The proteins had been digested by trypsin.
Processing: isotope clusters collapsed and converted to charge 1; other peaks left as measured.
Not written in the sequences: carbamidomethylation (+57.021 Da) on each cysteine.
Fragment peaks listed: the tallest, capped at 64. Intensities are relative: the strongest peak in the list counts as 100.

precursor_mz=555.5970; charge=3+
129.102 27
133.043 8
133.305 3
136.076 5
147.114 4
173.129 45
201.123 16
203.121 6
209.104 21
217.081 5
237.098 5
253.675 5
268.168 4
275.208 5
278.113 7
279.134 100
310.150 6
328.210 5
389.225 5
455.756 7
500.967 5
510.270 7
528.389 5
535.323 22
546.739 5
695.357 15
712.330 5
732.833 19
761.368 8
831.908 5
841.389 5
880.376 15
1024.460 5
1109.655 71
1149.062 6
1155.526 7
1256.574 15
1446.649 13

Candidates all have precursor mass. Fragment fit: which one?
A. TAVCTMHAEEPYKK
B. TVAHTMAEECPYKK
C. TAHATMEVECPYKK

B fits best. b and y ions matched to peaks: 4 for A, 12 for B and 7 for C.

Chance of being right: 99%
Fragment matches:
173.13 → a2
129.10 → y1-H2O
535.32 → y4
732.83 → y12 2+
201.12 → b2
695.36 → y5
1256.57 → y10
1446.65 → y12-H2O
133.04 → imm(C(cam))
1155.53 → y9
510.27 → b5
310.15 → int(AHT)
1024.46 → y8
841.39 → b8
136.08 → imm(Y)
275.21 → y2
147.11 → y1
268.17 → y4 2+